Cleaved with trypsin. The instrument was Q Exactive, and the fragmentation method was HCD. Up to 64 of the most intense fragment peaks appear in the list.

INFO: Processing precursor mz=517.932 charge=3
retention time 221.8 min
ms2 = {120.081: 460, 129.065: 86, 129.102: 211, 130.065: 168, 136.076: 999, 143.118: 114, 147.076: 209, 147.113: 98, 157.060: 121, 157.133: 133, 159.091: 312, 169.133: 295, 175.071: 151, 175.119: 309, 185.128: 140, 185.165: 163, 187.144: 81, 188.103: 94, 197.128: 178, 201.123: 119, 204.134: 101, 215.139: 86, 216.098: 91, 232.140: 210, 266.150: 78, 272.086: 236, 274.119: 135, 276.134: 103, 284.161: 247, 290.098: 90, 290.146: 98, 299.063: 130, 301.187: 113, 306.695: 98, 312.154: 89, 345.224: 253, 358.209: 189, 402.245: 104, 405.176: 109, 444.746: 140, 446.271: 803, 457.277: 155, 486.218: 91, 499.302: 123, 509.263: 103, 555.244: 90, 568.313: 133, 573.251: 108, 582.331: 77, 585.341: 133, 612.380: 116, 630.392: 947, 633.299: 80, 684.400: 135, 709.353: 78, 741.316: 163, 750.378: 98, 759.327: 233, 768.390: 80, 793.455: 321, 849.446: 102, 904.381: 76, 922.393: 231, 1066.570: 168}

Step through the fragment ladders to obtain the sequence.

The 3+ precursor at m/z 517.932 corresponds to a neutral mass of 1550.774 Da.

Beginning at water plus a proton (19.018), read the y ions from the C-terminus:
y1 175.119: +156.101 = R
y2 232.140: +57.021 = G
y3 345.224: +113.084 = L/I
y4 446.271: +101.047 = T
y6 630.392: +184.121 = a gap consistent with A + L/I
y7 793.455: +163.063 = Y
y9 1066.570: +273.115 = a gap consistent with C(+57.02) + L/I, or S + W
Gap between the last y ion and the whole peptide (MH+): 485.21 = unidentified residues

b-ion ladder, read starting at the N-terminus, from a single proton (1.007):
b2 175.071: +174.064 = a mass that would fit S + S
b3 290.098: +115.027 = D
b5 486.218: +196.120 = a gap consistent with P + V
b6 573.251: +87.033 = S
b7 759.327: +186.076 = W
b8 922.393: +163.066 = Y

Result: {174.064}D{196.120}SWY{184.121}TLGR, incomplete where a mass is shown. L stands for leucine or isoleucine, which have the same mass.

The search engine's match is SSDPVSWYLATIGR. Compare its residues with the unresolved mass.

SS accounts for the 174.064 gap (calc. 174.064).
PV accounts for the 196.120 gap (calc. 196.121).
LA accounts for the 184.121 gap (calc. 184.121).
The whole peptide comes to 1550.773 Da, against 1550.774 measured.

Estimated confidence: 0.99
Peak assignments: 175.119 = y1, 232.140 = y2, 345.224 = y3, 446.271 = y4, 630.392 = y6, 793.455 = y7, 1066.570 = y9, 175.071 = b2, 290.098 = b3, 486.218 = b5, 573.251 = b6, 759.327 = b7, 922.393 = b8, 499.302 = y5-H2O, 612.380 = y6-H2O, 306.695 = y6-H2O(2+), 157.060 = b2-H2O, 272.086 = b3-H2O, 555.244 = b6-H2O, 741.316 = b7-H2O, 904.381 = b8-H2O, 147.076 = a2, 157.133 = int(LA-CO), 169.133 = int(PV-CO), 185.128 = int(LA), 187.144 = int(TI-CO), 197.128 = int(PV), 215.139 = int(TI), 266.150 = int(PVS-H2O), 274.119 = int(SW), 284.161 = int(PVS), 312.154 = int(DPV), 633.299 = int(PVSWY), 136.076 = Imm-Y, 159.091 = Imm-W